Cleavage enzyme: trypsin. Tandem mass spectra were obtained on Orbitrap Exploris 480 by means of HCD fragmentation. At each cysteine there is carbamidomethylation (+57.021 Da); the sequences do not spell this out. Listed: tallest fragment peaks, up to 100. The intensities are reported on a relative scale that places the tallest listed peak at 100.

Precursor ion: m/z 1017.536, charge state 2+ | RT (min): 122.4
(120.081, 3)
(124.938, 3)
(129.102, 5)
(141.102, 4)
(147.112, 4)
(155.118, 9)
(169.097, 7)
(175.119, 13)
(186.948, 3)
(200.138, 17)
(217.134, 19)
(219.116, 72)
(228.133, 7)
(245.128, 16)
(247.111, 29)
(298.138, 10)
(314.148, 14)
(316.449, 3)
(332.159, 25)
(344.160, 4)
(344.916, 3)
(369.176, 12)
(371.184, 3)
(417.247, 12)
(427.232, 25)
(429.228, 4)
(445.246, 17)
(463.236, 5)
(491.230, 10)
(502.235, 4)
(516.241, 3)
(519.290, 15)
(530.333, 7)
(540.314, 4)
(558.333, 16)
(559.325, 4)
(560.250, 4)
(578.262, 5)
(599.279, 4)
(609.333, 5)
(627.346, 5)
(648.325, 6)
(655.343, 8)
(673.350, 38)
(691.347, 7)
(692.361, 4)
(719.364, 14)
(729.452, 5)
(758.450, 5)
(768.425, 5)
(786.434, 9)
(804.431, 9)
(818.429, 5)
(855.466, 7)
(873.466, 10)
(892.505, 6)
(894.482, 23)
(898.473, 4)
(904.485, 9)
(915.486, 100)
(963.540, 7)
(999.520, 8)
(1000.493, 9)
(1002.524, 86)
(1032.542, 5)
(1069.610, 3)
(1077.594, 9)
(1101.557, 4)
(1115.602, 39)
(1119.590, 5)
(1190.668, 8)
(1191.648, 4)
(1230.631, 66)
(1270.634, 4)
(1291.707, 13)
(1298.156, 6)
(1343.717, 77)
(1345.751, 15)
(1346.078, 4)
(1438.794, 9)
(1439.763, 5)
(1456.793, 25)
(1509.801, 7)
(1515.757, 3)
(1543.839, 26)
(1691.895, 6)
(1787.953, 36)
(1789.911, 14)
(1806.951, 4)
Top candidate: M(ox)VPFSILDLSPVAEGSSIR - 75%; alternatively M(ox)VPFSILDLSPVAEGSTVR - 15%
The fragments do not clearly separate these candidates.
Peaks accounted for under the best match: 175.119 is y1, 519.290 is y5, 648.325 is y6, 719.364 is y7, 818.429 is y8, 915.486 is y9, 1002.524 is y10, 1115.602 is y11, 1230.631 is y12, 1343.717 is y13, 1456.793 is y14, 1543.839 is y15, 1787.953 is y17, 894.482 is y17++, 247.111 is b2, 344.160 is b3, 491.230 is b4, 578.262 is b5, 691.347 is b6, 804.431 is b7, 1032.542 is b9, 1119.590 is b10, 1515.757 is b14, 445.246 is y4-NH3, 898.473 is y9-NH3, 1438.794 is y14-H2O, 1439.763 is y14-NH3, 427.232 is b4-CH4SO, 560.250 is b5-H2O, 627.346 is b6-CH4SO, 786.434 is b7-H2O, 1101.557 is b10-H2O, 219.116 is a2, 463.236 is a4, 217.134 is internal PF-CO, 245.128 is internal PF, 314.148 is internal PFS-H2O, 332.159 is internal PFS, 673.350 is internal PFSILD, 120.081 is Imm-F